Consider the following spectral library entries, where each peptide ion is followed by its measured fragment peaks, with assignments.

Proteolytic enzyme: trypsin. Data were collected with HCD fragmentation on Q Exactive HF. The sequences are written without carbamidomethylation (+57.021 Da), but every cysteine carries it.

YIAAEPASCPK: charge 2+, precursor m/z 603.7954
120.081 / 7; 129.066 / 1; 129.102 / 25 [y1-H2O]; 130.086 / 5 [y1-NH3]; 133.043 / 3 [immonium C(cam)]
136.076 / 100 [immonium Y]; 141.102 / 2 [internal PA-CO]; 143.082 / 11 [internal AA]; 143.118 / 1; 147.113 / 12 [y1]
157.133 / 2 [internal IA-CO]; 158.092 / 2; 159.076 / 1 [internal AS]; 169.097 / 3 [internal PA]; 169.133 / 1
171.149 / 1; 173.092 / 1 [internal AE-CO]; 175.119 / 12; 176.106 / 2; 183.113 / 1
185.128 / 3 [internal IA]; 186.123 / 2; 201.087 / 3 [internal AE]; 201.123 / 4; 204.137 / 2
212.102 / 1; 217.082 / 1; 218.150 / 2; 221.129 / 1; 226.120 / 1
226.155 / 3 [y2-H2O]; 227.104 / 1 [internal EP]; 229.120 / 1; 230.115 / 1; 231.115 / 2
238.121 / 1 [internal PAS-H2O]; 240.134 / 2; 244.130 / 2; 244.165 / 13 [y2]; 246.156 / 1
249.133 / 2; 249.160 / 97 [a2]; 256.129 / 5 [internal PAS]; 256.166 / 3 [internal IAA]; 258.146 / 2
260.197 / 1; 265.118 / 2; 272.126 / 6 [internal AAE]; 273.161 / 2; 274.139 / 1
275.175 / 1; 276.157 / 1; 277.155 / 31 [b2]; 293.113 / 2; 298.140 / 1 [internal AEP]
299.138 / 1; 306.149 / 1; 307.141 / 1; 343.235 / 2; 348.193 / 14 [b3]
364.150 / 2; 366.177 / 2; 369.179 / 1 [internal AAEP]; 385.206 / 1 [internal IAAE]; 386.185 / 1 [y3-H2O]
388.164 / 4; 398.150 / 5; 404.196 / 10 [y3]; 407.189 / 1; 416.160 / 11 [internal PASC]
419.231 / 2 [b4]; 435.189 / 2; 440.215 / 1; 491.229 / 9 [y4]; 539.328 / 1
562.263 / 4 [y5]; 586.321 / 2; 598.233 / 1; 616.239 / 1; 641.301 / 2
659.318 / 61 [y6]; 661.316 / 2; 669.268 / 3; 687.274 / 5; 732.369 / 1
770.349 / 6 [y7-H2O]; 781.404 / 1; 788.354 / 8 [y7]; 821.333 / 1; 839.415 / 1
859.399 / 14 [y8]; 861.422 / 1; 912.426 / 2 [y9-H2O]; 917.522 / 2; 930.436 / 45 [y9]
936.360 / 1; 948.460 / 2; 957.499 / 1; 1043.516 / 2 [y10]; 1077.530 / 1
Certainty: secure

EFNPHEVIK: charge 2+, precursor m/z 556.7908
120.081 / 92 [immonium F]; 129.066 / 5; 129.102 / 98 [y1-H2O]; 130.086 / 66 [y1-NH3]; 133.043 / 5
136.076 / 74; 143.118 / 10; 147.113 / 100 [y1]; 155.081 / 9; 155.118 / 13
157.096 / 9; 157.134 / 8; 158.091 / 4; 166.061 / 4; 169.134 / 6
171.113 / 7; 171.149 / 5; 173.092 / 6; 173.129 / 10; 175.119 / 30
183.112 / 6; 183.149 / 7; 185.129 / 8; 185.164 / 6; 186.091 / 8
187.144 / 7; 197.129 / 6; 198.088 / 6; 199.181 / 5; 201.123 / 43
203.122 / 13; 207.124 / 5; 211.144 / 5; 215.139 / 6; 216.098 / 5
226.120 / 5; 228.134 / 9; 229.117 / 17; 231.114 / 62; 235.120 / 28
235.146 / 7; 245.116 / 5; 249.097 / 4; 249.124 / 92 [a2]; 249.161 / 13
259.108 / 22 [b2-H2O]; 260.197 / 26 [y2]; 262.118 / 9; 267.109 / 14; 277.119 / 22 [b2]
294.182 / 20; 298.213 / 11; 300.157 / 5; 328.128 / 7; 348.169 / 5 [internal HEV-H2O]
359.266 / 9 [y3]; 364.162 / 20 [internal PHE]; 366.178 / 15 [internal HEV]; 373.149 / 13 [b3-H2O]; 394.172 / 7
435.239 / 7; 442.280 / 12; 463.231 / 30 [internal PHEV]; 464.241 / 7; 478.206 / 4 [internal NPHE]
479.266 / 9 [internal HEVI]; 488.310 / 19 [y4]; 539.293 / 5; 576.315 / 19 [internal PHEVI]; 577.299 / 8
579.267 / 5; 592.308 / 4; 607.257 / 7 [b5-H2O]; 625.371 / 26 [y5]; 628.344 / 12
637.331 / 9; 643.242 / 6; 690.359 / 5; 708.306 / 5; 722.421 / 65 [y6]
735.367 / 8; 736.327 / 18; 737.299 / 10 [b6-NH3]; 739.370 / 7; 743.365 / 9
754.313 / 7 [b6]; 784.430 / 5; 786.414 / 5; 807.380 / 5; 810.409 / 8
814.410 / 11; 834.422 / 4; 835.389 / 20; 836.469 / 17 [y7]; 848.432 / 5
853.388 / 9 [b7]; 881.450 / 16; 885.441 / 16; 994.500 / 5; 998.486 / 7
Certainty: secure

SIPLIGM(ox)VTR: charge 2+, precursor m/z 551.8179
120.081 / 35; 128.108 / 4; 129.102 / 15; 130.087 / 5; 136.076 / 38
141.103 / 7; 142.123 / 4; 143.079 / 2; 143.118 / 28; 147.113 / 7
147.738 / 2; 157.133 / 3; 159.091 / 10; 166.061 / 2; 169.134 / 3
171.113 / 10; 171.149 / 35; 173.128 / 61 [a2]; 175.119 / 33 [y1]; 183.149 / 65
185.165 / 16; 187.111 / 3; 187.128 / 1; 187.144 / 100; 187.166 / 3
197.129 / 3; 199.144 / 26; 199.179 / 2; 201.124 / 13 [b2]; 211.144 / 40
213.160 / 5; 215.139 / 29; 221.129 / 5; 225.141 / 2; 226.119 / 3
228.636 / 9; 233.165 / 4; 234.123 / 2; 249.160 / 12; 251.152 / 5
277.157 / 2; 284.137 / 2; 298.177 / 10 [b3]; 303.215 / 3; 312.229 / 5
316.188 / 6; 324.226 / 2 [internal IPL]; 374.240 / 2; 375.194 / 3; 383.264 / 3
389.183 / 5; 402.244 / 3; 488.260 / 3; 515.291 / 10 [y5-CH4SO]; 522.268 / 4 [y4]
556.251 / 4; 573.280 / 15; 579.292 / 12 [y5]; 628.377 / 17 [y6-CH4SO]; 634.355 / 8
643.386 / 5; 674.328 / 14; 692.374 / 38 [y6]; 692.519 / 3; 741.460 / 4 [y7-CH4SO]
742.462 / 5; 787.416 / 7; 791.440 / 8; 805.463 / 9 [y7]; 827.410 / 5
838.512 / 13 [y8-CH4SO]; 888.457 / 19; 902.518 / 5 [y8]; 903.535 / 3; 904.528 / 4
Certainty: secure